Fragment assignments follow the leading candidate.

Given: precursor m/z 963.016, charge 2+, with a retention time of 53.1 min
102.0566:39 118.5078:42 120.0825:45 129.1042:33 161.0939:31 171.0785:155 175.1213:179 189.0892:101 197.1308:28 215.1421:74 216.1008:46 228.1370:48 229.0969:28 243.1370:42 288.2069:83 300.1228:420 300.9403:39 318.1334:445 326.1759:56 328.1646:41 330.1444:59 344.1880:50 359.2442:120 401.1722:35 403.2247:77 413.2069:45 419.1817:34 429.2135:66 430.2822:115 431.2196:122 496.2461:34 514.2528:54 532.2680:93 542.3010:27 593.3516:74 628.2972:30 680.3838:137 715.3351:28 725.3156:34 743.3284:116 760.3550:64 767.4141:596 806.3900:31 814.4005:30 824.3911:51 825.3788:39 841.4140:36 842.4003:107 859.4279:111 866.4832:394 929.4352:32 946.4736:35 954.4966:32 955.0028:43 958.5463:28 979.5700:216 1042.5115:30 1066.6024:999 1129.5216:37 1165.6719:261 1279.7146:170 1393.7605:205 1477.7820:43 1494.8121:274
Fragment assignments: [(175.1213, "y1 +R"), (288.2069, "y2 +I"), (359.2442, "y3 +A"), (430.2822, "y4 +A"), (593.3516, "y5 +Y"), (680.3838, "y6 +S"), (767.4141, "y7 +S"), (866.4832, "y8 +V"), (979.5700, "y9 +L"), (1066.6024, "y10 +S"), (1165.6719, "y11 +V"), (1279.7146, "y12 +N"), (1393.7605, "y13 +N"), (1494.8121, "y14 +T"), (189.0892, "b2 +ST"), (318.1334, "b3 +E"), (431.2196, "b4 +I"), (532.2680, "b5 +T"), (760.3550, "b7 +NN"), (859.4279, "b8 +V"), (1477.7820, "y14-NH3"), (171.0785, "b2-H2O"), (300.1228, "b3-H2O"), (413.2069, "b4-H2O"), (514.2528, "b5-H2O"), (628.2972, "b6-H2O"), (743.3284, "b7-NH3"), (841.4140, "b8-H2O"), (842.4003, "b8-NH3"), (929.4352, "b9-NH3"), (1042.5115, "b10-NH3"), (161.0939, "a2"), (403.2247, "a4"), (954.4966, "prec-NH3²⁺"), (197.1308, "internal-IT-H2O"), (215.1421, "internal-IT"), (216.1008, "internal-TN"), (229.0969, "internal-NN"), (243.1370, "internal-EI"), (326.1759, "internal-TEI-H2O"), (328.1646, "internal-NNV"), (330.1444, "internal-TNN"), (344.1880, "internal-TEI"), (429.2135, "internal-TNNV"), (102.0566, "imm(E)"), (955.0028, "prec-NH3²⁺ iso1")]
Candidates:
1) STEITNNVSLVSSYAAIR: 99%
Modifications: none; Chemical formula: C82H137N23O30; Theoretical neutral mass: 1923.9902 Da; Residues whose order the peaks leave open: S1-T2

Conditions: Sample conditions: material: bacterial cells; medium: meat simulation medium; time: exponential growth phase. Digestion of the proteins employed trypsin. MS/MS on Q Exactive HF-X, fragmentation by HCD.